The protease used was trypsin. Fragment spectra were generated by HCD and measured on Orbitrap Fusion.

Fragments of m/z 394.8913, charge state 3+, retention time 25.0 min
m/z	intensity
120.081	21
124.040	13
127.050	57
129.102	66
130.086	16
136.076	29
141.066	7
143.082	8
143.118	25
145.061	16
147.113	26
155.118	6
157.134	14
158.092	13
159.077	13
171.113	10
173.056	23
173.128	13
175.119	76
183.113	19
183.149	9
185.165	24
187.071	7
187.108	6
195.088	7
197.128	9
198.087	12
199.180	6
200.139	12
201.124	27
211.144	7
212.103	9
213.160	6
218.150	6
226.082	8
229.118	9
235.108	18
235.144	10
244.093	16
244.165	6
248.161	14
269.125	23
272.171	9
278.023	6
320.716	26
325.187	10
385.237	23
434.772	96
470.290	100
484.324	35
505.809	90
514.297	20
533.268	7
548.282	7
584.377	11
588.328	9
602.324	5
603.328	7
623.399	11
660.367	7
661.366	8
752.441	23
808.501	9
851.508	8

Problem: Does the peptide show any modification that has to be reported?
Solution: No modifications to list.

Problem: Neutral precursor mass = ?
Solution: The value is 1181.652 Da, the product of (m/z − 1.00728) and 3.

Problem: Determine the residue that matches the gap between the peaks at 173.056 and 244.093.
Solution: Spacing 71.037 -> alanine (A), residue mass 71.037.

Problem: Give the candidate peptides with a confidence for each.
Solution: GDAAVERPLVR
Estimated confidence: 0.99
Close rivals: n/a

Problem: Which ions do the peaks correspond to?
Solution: 143.08 (AA internal); 143.12 (AV-CO internal); 145.06 (a2); 158.09 (y1-NH3); 159.08 (DA-CO internal); 171.11 (AV internal); 173.06 (b2); 175.12 (y1); 183.15 (PL-CO internal); 185.17 (LV-CO internal); 187.07 (DA internal); 201.12 (VE-CO internal); 211.14 (PL internal); 213.16 (LV internal); 226.08 (b3-H2O); 229.12 (VE internal); 244.09 (b3); 320.72 (y5++); 385.24 (y6++); 434.77 (y7++); 470.29 (y8++); 484.32 (y4); 505.81 (y9++); 623.40 (y5-NH3); 752.44 (y6-NH3); 851.51 (y7-NH3)